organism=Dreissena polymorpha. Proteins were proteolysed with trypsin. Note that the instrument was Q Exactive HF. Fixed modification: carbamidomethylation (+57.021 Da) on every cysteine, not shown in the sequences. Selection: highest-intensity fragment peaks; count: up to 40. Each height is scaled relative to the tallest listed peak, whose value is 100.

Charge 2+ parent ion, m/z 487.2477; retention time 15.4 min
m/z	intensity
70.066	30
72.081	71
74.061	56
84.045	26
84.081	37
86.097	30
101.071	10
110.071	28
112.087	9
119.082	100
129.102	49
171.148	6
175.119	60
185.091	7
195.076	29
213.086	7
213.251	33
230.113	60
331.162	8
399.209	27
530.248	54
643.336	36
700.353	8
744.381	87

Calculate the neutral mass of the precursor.
It comes to 972.481 Da, via (m/z − 1.00728) × 2.

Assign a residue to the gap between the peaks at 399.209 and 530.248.
Subtraction gives 131.039, which matches the residue mass of methionine (M) (131.040).

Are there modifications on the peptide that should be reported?
No, nothing to report.

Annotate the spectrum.
y6 = 744.381, b2 = 230.113, y1 = 175.119, a1 = 74.061, y4 = 530.248, y5 = 643.336, L/I immonium = 86.097, H immonium = 110.071, y3 = 399.209, Q-NH3 immonium = 84.045, Q immonium = 101.071, R-NH3 immonium = 112.087, b3 = 331.162, b2-NH3 = 213.086

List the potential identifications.
TQTLMSHR - confident

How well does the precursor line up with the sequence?
m/z calculated: 487.2478. Resulting error: -0.3 ppm.

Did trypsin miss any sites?
Missed sites: 0.